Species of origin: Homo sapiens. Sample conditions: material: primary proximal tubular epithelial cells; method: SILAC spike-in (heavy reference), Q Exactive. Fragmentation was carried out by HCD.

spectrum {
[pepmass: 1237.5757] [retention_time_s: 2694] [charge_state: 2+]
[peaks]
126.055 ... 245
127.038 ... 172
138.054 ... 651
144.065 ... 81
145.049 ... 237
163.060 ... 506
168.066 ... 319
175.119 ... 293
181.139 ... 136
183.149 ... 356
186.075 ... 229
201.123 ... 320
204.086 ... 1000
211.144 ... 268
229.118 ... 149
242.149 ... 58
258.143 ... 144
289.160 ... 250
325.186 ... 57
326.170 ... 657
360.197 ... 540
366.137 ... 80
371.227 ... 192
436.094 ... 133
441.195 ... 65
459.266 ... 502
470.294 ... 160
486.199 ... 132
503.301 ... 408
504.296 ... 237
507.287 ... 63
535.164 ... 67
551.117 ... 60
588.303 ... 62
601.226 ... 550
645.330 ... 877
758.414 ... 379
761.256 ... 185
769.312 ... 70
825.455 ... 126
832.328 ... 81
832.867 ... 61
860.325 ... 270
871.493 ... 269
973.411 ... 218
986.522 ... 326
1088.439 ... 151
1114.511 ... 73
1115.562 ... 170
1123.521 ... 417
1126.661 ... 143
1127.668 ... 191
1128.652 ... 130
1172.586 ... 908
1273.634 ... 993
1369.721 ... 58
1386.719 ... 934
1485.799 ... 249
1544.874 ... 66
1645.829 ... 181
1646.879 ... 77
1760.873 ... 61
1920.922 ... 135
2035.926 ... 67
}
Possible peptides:
  DIPLDC[+57.0215]DC[+57.0215]VLTGEDILGEVANR [high]
Elemental formula: C102H168N28O39S2 | Precursor error: -3.9 ppm | Intensity explained: 62% | Bond coverage: 18 of 21 | Protein match: Microtubule-actin cross-linking factor 1, isoforms 6/7 (MACF1, O94854) | Order not shown by the fragments: D1-I2, D5-D7
Ion assignments: {"y1": 175.119, "int IP-CO": 183.149, "a2": 201.123, "int IP": 211.144, "b2": 229.118, "y2": 289.160, "b3": 326.170, "y3": 360.197, "int VLTG": 371.227, "int C[+57.0215]DC[+57.0215]": 436.094, "y4": 459.266, "int PLDC[+57.0215]": 486.199, "int C[+57.0215]DC[+57.0215]V": 535.164, "int DC[+57.0215]DC[+57.0215]": 551.117, "y5": 588.303, "int PLDC[+57.0215]D": 601.226, "y6": 645.330, "y7": 758.414, "int PLDC[+57.0215]DC[+57.0215]": 761.256, "y8": 871.493, "y9": 986.522, "b9": 1088.439, "y20-H2O²⁺": 1114.511, "y10": 1115.562, "y20²⁺": 1123.521, "y11": 1172.586, "y12": 1273.634, "y13": 1386.719, "y14": 1485.799, "y15": 1645.829, "y18": 2035.926}